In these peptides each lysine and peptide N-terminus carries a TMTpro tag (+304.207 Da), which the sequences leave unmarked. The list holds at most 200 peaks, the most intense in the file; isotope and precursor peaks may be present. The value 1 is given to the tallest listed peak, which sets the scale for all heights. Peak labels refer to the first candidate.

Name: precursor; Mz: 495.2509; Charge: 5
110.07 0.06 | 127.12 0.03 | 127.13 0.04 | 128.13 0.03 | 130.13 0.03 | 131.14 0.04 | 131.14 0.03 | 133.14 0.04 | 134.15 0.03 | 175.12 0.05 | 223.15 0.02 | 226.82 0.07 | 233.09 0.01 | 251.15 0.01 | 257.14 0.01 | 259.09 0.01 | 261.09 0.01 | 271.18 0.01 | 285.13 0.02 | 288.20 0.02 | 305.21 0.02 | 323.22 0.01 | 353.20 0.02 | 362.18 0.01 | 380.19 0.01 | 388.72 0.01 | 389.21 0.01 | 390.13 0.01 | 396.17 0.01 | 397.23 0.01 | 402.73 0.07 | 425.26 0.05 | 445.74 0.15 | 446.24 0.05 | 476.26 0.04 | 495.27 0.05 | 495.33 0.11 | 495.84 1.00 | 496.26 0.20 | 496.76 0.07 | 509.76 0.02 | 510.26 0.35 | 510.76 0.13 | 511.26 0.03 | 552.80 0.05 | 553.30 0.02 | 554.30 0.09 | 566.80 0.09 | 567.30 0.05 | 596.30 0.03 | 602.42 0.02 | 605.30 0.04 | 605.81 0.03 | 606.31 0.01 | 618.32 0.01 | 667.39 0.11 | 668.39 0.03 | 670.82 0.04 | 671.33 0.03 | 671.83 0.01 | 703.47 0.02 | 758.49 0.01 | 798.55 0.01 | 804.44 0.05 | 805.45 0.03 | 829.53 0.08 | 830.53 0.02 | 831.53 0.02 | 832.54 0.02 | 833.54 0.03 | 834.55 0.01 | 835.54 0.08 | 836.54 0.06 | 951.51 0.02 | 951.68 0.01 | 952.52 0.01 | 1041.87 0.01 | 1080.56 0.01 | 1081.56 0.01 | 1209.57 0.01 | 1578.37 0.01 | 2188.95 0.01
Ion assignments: 175.12 is y1; 288.20 is y2; 425.26 is y3; 554.30 is y4; 667.39 is y5; 804.44 is y6; 402.73 is y6²⁺; 951.51 is y7; 476.26 is y7²⁺; 1080.56 is y8; 605.30 is y9²⁺; 670.82 is y10²⁺; 353.20 is b3²⁺; 388.72 is b4²⁺; 445.74 is b5²⁺; 510.26 is b6²⁺; 566.80 is b7²⁺; 271.18 is y2-NH3; 596.30 is y9-H2O²⁺; 223.15 is int(HI-CO); 233.09 is int(ME-CO); 251.15 is int(HI); 257.14 is int(FH-CO); 259.09 is int(EE); 261.09 is int(ME); 285.13 is int(FH); 362.18 is int(HIE-H2O); 380.19 is int(HIE); 390.13 is int(MEE); 110.07 is immonium H; 305.21 is cleaved tag; 127.12 is reporter; 127.13 is reporter; 128.13 is reporter; 130.13 is reporter; 131.14 is reporter; 131.14 is reporter; 133.14 is reporter; 134.15 is reporter; 389.21 is b4²⁺ isotope; 446.24 is b5²⁺ isotope; 510.76 is b6²⁺ isotope; 511.26 is b6²⁺ 2nd isotope; 567.30 is b7²⁺ isotope; 605.81 is y9²⁺ isotope; 606.31 is y9²⁺ 2nd isotope; 668.39 is y5 isotope; 671.33 is y10²⁺ isotope; 671.83 is y10²⁺ 2nd isotope; 805.45 is y6 isotope; 952.52 is y7 isotope; 1081.56 is y8 isotope
Call: EDRANELMEEFHIEHLR
Reliability: very strong, 99%
Modified residues: only the fixed ones; Molecular formula: C100[13C]7H167N29[15N]2O34S; Precursor mass error: -0.3 ppm; Intensity explained: 51%; Cleavages seen: 14 of 16; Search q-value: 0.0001; Precursor neutral mass: 2471.218 Da

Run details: For digestion, trypsin was used. Tandem mass spectra were obtained on Orbitrap Fusion Lumos.